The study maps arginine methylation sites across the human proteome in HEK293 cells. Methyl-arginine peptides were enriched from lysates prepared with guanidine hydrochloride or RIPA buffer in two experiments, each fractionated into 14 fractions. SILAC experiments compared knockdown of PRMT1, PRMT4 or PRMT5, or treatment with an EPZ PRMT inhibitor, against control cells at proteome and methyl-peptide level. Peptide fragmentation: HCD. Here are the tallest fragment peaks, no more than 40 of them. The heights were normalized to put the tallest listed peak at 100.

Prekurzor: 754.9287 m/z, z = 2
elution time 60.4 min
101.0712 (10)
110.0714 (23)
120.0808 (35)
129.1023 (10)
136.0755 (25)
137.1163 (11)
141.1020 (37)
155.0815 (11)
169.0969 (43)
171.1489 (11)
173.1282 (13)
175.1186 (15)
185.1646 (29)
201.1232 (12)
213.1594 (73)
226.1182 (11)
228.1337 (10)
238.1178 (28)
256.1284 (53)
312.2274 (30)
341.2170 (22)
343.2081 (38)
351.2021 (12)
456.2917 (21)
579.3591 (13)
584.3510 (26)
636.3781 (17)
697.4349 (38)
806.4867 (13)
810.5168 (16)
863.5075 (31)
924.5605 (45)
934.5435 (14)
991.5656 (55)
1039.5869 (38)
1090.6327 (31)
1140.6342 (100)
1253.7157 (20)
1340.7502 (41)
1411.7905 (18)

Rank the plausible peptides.
PASITDNLLQLPAR
Reliability: fairly confident, 90%

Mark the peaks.
101.0712 -> Imm-Q, 141.1020 -> a2+, 169.0969 -> b2+, 173.1282 -> internal SI-CO, 175.1186 -> y1+, 201.1232 -> internal SI, 228.1337 -> a3+, 238.1178 -> b3-H2O+, 256.1284 -> b3+, 341.2170 -> internal NLL, 343.2081 -> y3+, 351.2021 -> b4-H2O+, 456.2917 -> y4+, 584.3510 -> y5+, 697.4349 -> y6+, 810.5168 -> y7+, 924.5605 -> y8+, 1039.5869 -> y9+, 1140.6342 -> y10+, 1253.7157 -> y11+, 1340.7502 -> y12+, 1411.7905 -> y13+

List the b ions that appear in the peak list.
b2 and b3.

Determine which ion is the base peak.
mz=1140.6342; ion=y10+; description=the last 10 residues (TDNLLQLPAR), charge 1+

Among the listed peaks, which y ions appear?
y1, y3, y4, y5, y6, y7, y8, y9, y10, y11, y12 and y13.